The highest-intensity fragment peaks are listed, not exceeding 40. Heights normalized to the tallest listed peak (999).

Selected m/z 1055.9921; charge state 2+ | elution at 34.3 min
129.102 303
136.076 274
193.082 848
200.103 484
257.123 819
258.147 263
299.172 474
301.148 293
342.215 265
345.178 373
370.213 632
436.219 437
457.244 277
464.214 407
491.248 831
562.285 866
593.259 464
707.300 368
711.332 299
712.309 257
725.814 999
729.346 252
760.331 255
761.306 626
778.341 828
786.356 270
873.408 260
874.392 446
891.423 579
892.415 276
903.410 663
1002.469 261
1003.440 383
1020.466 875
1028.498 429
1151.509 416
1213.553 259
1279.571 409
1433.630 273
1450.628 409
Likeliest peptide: YSGGVENALEMQNGVAQGLSS 99%
Modified residues: none
Chemical formula: C87H139N25O34S
Calculated mass: 2109.9637 Da
Error: +2.8 ppm
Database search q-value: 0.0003
Source protein: aldehyde dehydrogenase (NAD(+)) (Celly_1128, F0RFK8)
Taxon: Cellulophaga lytica
Measured neutral mass: 2109.970 Da
Cleavage: one end was not made by the enzyme
Stretches of unproven order: Y1-V5, N13-G14, Q17-L19
Peaks accounted for:
* 136.076 = Y immonium
* 193.082 = y2
* 200.103 = internal-AQ
* 257.123 = internal-AQG
* 258.147 = internal-GLS
* 299.172 = internal-NAL
* 345.178 = y4-H2O
* 436.219 = a5
* 464.214 = b5
* 491.248 = y5
* 562.285 = y6
* 593.259 = b6
* 707.300 = b7
* 760.331 = b8-H2O
* 761.306 = b8-NH3
* 778.341 = b8
* 873.408 = b9-H2O
* 874.392 = b9-NH3
* 891.423 = b9
* 1003.440 = b10-NH3
* 1020.466 = b10
* 1151.509 = b11
* 1279.571 = b12
* 1450.628 = b14

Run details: Organisms in this study: Cellulophaga lytica and Pseudosulfitobacter pseudonitzschiae. Sample conditions: material: cells from agar colonies; medium: RMAR agar (1.2% agar). The peptides come from proteins digested with trypsin. Fragmentation was carried out by HCD, with Orbitrap Exploris 480 as the instrument.